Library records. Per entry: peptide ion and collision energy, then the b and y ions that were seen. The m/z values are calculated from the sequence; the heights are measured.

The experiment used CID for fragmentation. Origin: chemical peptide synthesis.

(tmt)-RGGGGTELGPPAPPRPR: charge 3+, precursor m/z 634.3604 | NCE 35
(263.1664, 1) <y4²⁺>
(272.1717, 14) <y2>
(311.6928, 22) <y5²⁺>
(347.2114, 4) <y6²⁺>
(358.2061, 6) <b6²⁺>
(386.2713, 9) <b1>
(395.7378, 9) <y7²⁺>
(422.7274, 44) <b7²⁺>
(428.2728, 3) <y3>
(443.2928, 3) <b2>
(444.2641, 73) <y8²⁺>
(472.7749, 31) <y9²⁺>
(479.2694, 26) <b8²⁺>
(500.3142, 6) <b3>
(507.7801, 75) <b9²⁺>
(525.3256, 8) <y4>
(529.3169, 100) <y10²⁺>
(556.3065, 70) <b10²⁺>
(557.3357, 5) <b4>
(593.8382, 9) <y11²⁺>
(604.8329, 31) <b11²⁺>
(614.3572, 100) <b5>
(622.3784, 64) <y5>
(640.3514, 6) <b12²⁺>
(644.3621, 1) <y12²⁺>
(688.8778, 5) <b13²⁺>
(693.4155, 12) <y6>
(701.3835, 4) <y14²⁺>
(715.4048, 6) <b6>
(729.8942, 4) <y15²⁺>
(737.4042, 4) <b14²⁺>
(758.4050, 31) <y16²⁺>
(790.4683, 32) <y7>
(815.4548, 32) <b15²⁺>
(844.4474, 52) <b7>
(863.9811, 19) <b16²⁺>
(887.5210, 14) <y8>
(944.5425, 8) <y9>
(957.5315, 19) <b8>
(1014.5530, 48) <b9>
(1057.6265, 1) <y10>
(1111.6057, 3) <b10>
(1279.6956, 5) <b12>

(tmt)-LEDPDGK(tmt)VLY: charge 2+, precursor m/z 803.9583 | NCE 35
(343.2543, 5) <b1>
(472.2969, 10) <b2>
(587.3238, 100) <b3>
(607.3451, 8) <b7²⁺>
(632.8348, 4) <y9²⁺>
(656.8793, 18) <b8²⁺>
(713.4213, 34) <b9²⁺>
(799.4035, 2) <b5>
(808.5130, 13) <y5>
(1020.5927, 65) <y7>
(1135.6196, 5) <y8>
(1264.6622, 3) <y9>

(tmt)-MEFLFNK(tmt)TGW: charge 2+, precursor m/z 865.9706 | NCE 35
(361.2107, 24) <b1>
(490.2533, 58) <b2>
(491.2714, 10) <y6²⁺>
(547.8134, 2) <y7²⁺>
(621.3477, 4) <y8²⁺>
(637.3217, 53) <b3>
(684.8911, 91) <b7²⁺>
(685.8690, 24) <y9²⁺>
(720.4242, 38) <y4>
(735.4150, 91) <b8²⁺>
(750.4058, 75) <b4>
(763.9257, 84) <b9²⁺>
(834.4671, 100) <y5>
(897.4742, 34) <b5>
(981.5355, 64) <y6>
(1011.5171, 25) <b6>
(1094.6196, 39) <y7>
(1241.6880, 63) <y8>
(1368.7750, 5) <b7>
(1370.7306, 35) <y9>

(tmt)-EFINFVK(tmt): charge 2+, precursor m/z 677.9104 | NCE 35
(359.2128, 61) <b1>
(376.2757, 71) <y1>
(475.3441, 45) <y2>
(506.2812, 81) <b2>
(619.3653, 61) <b3>
(622.4125, 45) <y3>
(733.4082, 50) <b4>
(736.4555, 100) <y4>
(849.5396, 61) <y5>
(880.4766, 64) <b5>
(979.5450, 60) <b6>
(996.6080, 80) <y6>

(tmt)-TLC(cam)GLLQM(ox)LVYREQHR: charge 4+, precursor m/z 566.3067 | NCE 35
(242.4649, 3) <y5³⁺>
(331.2179, 6) <b1>
(363.1937, 2) <y5²⁺>
(367.5368, 3) <y8³⁺>
(416.5486, 4) <y9³⁺>
(440.2365, 2) <y3>
(444.3019, 24) <b2>
(459.2348, 14) <y10³⁺>
(494.2596, 17) <y7²⁺>
(496.9295, 55) <y11³⁺>
(534.6242, 11) <y12³⁺>
(550.8016, 33) <y8²⁺>
(553.6313, 9) <y13³⁺>
(604.3326, 5) <b3>
(606.9749, 4) <y14³⁺>
(624.3193, 40) <y9²⁺>
(644.6696, 2) <y15³⁺>
(661.3541, 47) <b4>
(696.7026, 2) <b15³⁺>
(725.3801, 2) <y5>
(744.8906, 100) <y11²⁺>
(774.4381, 49) <b5>
(801.4327, 5) <y12²⁺>
(829.9434, 18) <y13²⁺>
(887.5222, 6) <b6>
(888.4435, 4) <y6>
(976.0208, 4) <b14²⁺>

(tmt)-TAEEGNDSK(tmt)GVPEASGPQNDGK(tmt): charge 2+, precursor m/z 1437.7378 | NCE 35
(433.2972, 12) <y2>
(531.2976, 2) <b3>
(548.3242, 2) <y3>
(660.3402, 2) <b4>
(662.3671, 2) <y4>
(717.3616, 2) <b5>
(773.9093, 1) <b11²⁺>
(831.4046, 7) <b6>
(887.4784, 9) <y6>
(944.4999, 16) <y7>
(946.4315, 58) <b7>
(965.0257, 8) <y15²⁺>
(965.9916, 2) <b15²⁺>
(994.5023, 2) <b16²⁺>
(1031.5319, 20) <y8>
(1079.5607, 2) <y17²⁺>
(1102.5690, 28) <y9>
(1108.0714, 3) <y18²⁺>
(1164.0795, 4) <b19²⁺>
(1172.5927, 5) <y19²⁺>
(1221.5929, 26) <b20²⁺>
(1231.6116, 2) <y10>
(1237.1140, 3) <y20²⁺>
(1250.1036, 3) <b21²⁺>
(1272.6326, 11) <y21²⁺>
(1328.6644, 79) <y11>
(1390.7214, 28) <b9>
(1447.7429, 13) <b10>
(1484.7543, 31) <y13>
(1546.8113, 100) <b11>
(1772.9067, 28) <b13>
(1842.0122, 2) <y14>
(1843.9438, 10) <b14>
(1929.0442, 49) <y15>
(1930.9758, 9) <b15>
(1987.9973, 5) <b16>

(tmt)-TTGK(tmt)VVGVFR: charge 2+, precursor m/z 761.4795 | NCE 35
(322.1874, 9) <y2>
(331.2179, 23) <b1>
(338.7107, 2) <y6²⁺>
(421.2558, 3) <y3>
(432.2656, 7) <b2>
(473.3103, 23) <b5²⁺>
(478.2773, 54) <y4>
(489.2870, 9) <b3>
(517.3396, 5) <y7²⁺>
(522.8445, 34) <b6²⁺>
(545.8503, 14) <y8²⁺>
(551.3552, 44) <b7²⁺>
(577.3456, 24) <y5>
(596.3742, 26) <y9²⁺>
(600.8895, 84) <b8²⁺>
(674.4236, 100) <b9²⁺>
(676.4141, 41) <y6>
(846.5449, 29) <b4>
(945.6133, 24) <b5>
(1033.6720, 7) <y7>
(1044.6818, 38) <b6>
(1090.6935, 27) <y8>
(1101.7032, 15) <b7>
(1191.7411, 53) <y9>
(1200.7716, 33) <b8>
(1347.8401, 60) <b9>

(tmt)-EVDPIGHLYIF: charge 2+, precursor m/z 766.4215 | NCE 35
(279.1703, 1) <y2>
(458.2812, 1) <b2>
(489.2663, 51) <b7²⁺>
(537.7845, 1) <y9²⁺>
(545.8083, 76) <b8²⁺>
(555.3177, 1) <y4>
(573.3082, 36) <b3>
(627.3400, 67) <b9²⁺>
(670.3609, 11) <b4>
(683.8820, 100) <b10²⁺>
(692.3766, 4) <y5>
(749.3981, 7) <y6>
(783.4450, 8) <b5>
(840.4664, 11) <b6>
(959.5349, 13) <y8>
(977.5254, 8) <b7>
(1090.6094, 5) <b8>

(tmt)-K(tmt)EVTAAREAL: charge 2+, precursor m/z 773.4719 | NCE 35
(480.2614, 2) <y9²⁺>
(488.2827, 2) <y4>
(494.3156, 7) <b5²⁺>
(529.8342, 8) <b6²⁺>
(559.3198, 6) <y5>
(587.4281, 12) <b1>
(607.8847, 21) <b7²⁺>
(630.3569, 5) <y6>
(672.4060, 26) <b8²⁺>
(707.9246, 25) <b9²⁺>
(716.4707, 100) <b2>
(731.4046, 7) <y7>
(815.5391, 5) <b3>
(830.4730, 18) <y8>
(916.5868, 4) <b4>
(959.5156, 14) <y9>
(987.6239, 6) <b5>
(1058.6610, 5) <b6>

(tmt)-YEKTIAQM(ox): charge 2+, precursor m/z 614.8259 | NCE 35
(294.1118, 15) <y2>
(365.1489, 34) <y3>
(376.2130, 1) <b4²⁺>
(418.7128, 3) <y7²⁺>
(432.7551, 4) <b5²⁺>
(468.2736, 4) <b6²⁺>
(478.2330, 9) <y4>
(522.2761, 2) <b2>
(532.3029, 57) <b7²⁺>
(579.2807, 12) <y5>
(650.3711, 19) <b3>
(751.4188, 11) <b4>
(836.4182, 3) <y7>
(864.5028, 100) <b5>
(935.5400, 63) <b6>
(1063.5985, 32) <b7>

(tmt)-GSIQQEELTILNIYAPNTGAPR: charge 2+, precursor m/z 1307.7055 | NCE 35
(374.2237, 4) <b2>
(400.2303, 2) <y4>
(487.3078, 15) <b3>
(501.2780, 4) <y5>
(587.3042, 5) <y11²⁺>
(615.3209, 34) <y6>
(712.3737, 98) <y7>
(743.4249, 34) <b5>
(783.4108, 60) <y8>
(807.4541, 1) <y15²⁺>
(871.9754, 3) <y16²⁺>
(872.4675, 53) <b6>
(946.4741, 100) <y9>
(1000.5260, 5) <y18²⁺>
(1001.5101, 94) <b7>
(1059.5582, 45) <y10>
(1114.5941, 81) <b8>
(1121.0973, 1) <y20²⁺>
(1164.6133, 1) <y21²⁺>
(1173.6011, 96) <y11>
(1215.6418, 66) <b9>
(1286.6852, 81) <y12>
(1328.7260, 37) <b10>
(1399.7692, 52) <y13>
(1441.8099, 59) <b11>
(1500.8169, 70) <y14>
(1555.8529, 44) <b12>
(1613.9010, 43) <y15>
(1668.9370, 46) <b13>
(1742.9436, 32) <y16>
(1832.0002, 31) <b14>
(1871.9862, 19) <y17>
(1903.0374, 37) <b15>
(2000.0902, 8) <b16>

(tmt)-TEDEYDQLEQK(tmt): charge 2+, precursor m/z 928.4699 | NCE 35
(331.2179, 4) <b1>
(376.2757, 13) <y1>
(460.2605, 12) <b2>
(504.3343, 26) <y2>
(575.2874, 68) <b3>
(576.8085, 9) <y7²⁺>
(633.3769, 16) <y3>
(704.3300, 19) <b4>
(746.4610, 14) <y4>
(867.3934, 12) <b5>
(874.5195, 66) <y5>
(982.4203, 100) <b6>
(989.5465, 15) <y6>
(1110.4789, 13) <b7>
(1152.6099, 18) <y7>
(1223.5630, 14) <b8>
(1281.6525, 55) <y8>
(1352.6055, 28) <b9>
(1396.6793, 12) <y9>
(1480.6641, 12) <b10>
(1525.7219, 5) <y10>

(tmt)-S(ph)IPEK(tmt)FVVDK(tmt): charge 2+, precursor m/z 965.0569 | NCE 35
(376.2757, 73) <y1>
(397.1686, 59) <b1>
(491.3027, 10) <y2>
(510.2526, 5) <b2>
(590.3711, 10) <y3>
(597.3865, 11) <y6²⁺>
(607.3054, 12) <b3>
(620.8408, 2) <b6²⁺>
(670.3750, 5) <b7²⁺>
(689.4395, 11) <y4>
(710.4342, 25) <y8²⁺>
(719.9092, 5) <b8²⁺>
(736.3480, 8) <b4>
(766.9763, 41) <y9²⁺>
(777.4227, 100) <b9²⁺>
(836.5079, 26) <y5>
(1093.6058, 5) <b5>
(1193.7659, 15) <y6>
(1240.6743, 2) <b6>
(1322.8083, 3) <y7>
(1339.7427, 3) <b7>
(1419.8612, 51) <y8>
(1438.8112, 7) <b8>
(1532.9452, 13) <y9>
(1553.8380, 32) <b9>